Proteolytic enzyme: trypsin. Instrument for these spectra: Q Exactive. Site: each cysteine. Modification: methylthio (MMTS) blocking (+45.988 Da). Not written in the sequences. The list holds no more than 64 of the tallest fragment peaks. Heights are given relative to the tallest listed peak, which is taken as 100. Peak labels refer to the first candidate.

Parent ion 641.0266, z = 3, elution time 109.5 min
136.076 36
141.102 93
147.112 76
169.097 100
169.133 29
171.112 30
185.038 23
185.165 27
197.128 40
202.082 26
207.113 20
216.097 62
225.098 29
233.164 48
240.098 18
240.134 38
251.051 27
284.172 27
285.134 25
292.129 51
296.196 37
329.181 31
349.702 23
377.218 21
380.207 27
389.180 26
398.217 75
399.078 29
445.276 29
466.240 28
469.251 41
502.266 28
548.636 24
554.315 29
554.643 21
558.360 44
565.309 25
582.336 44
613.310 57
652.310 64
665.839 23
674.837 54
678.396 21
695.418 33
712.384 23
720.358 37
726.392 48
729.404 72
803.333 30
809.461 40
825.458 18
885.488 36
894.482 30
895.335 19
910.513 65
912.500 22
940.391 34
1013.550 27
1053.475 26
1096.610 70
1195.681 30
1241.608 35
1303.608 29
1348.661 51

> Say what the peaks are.
y(1)	147.112
b(3)	398.217
y(10)	1096.610
y(8)	910.513
b(5)	613.310
b(6)	726.392
a(2)	233.164
y(5)	558.360
y(7)	809.461
y(6)	695.418
SQI internal	329.181
b(8)-H2O	894.482
y(11)	1195.681
y(4)	445.276
HSQI internal	466.240
b(3)-H2O	380.207
b(8)	912.500
y(6)-NH3	678.396
b(7)	825.458

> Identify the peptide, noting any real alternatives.
LFHSQIVSVTNHLNALK
ID confidence: 99%

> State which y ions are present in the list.
y1, y4, y5, y6, y7, y8, y10 and y11.

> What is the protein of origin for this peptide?
Mitofusin FZO1 (FZO1, P38297), residues 164 to 180.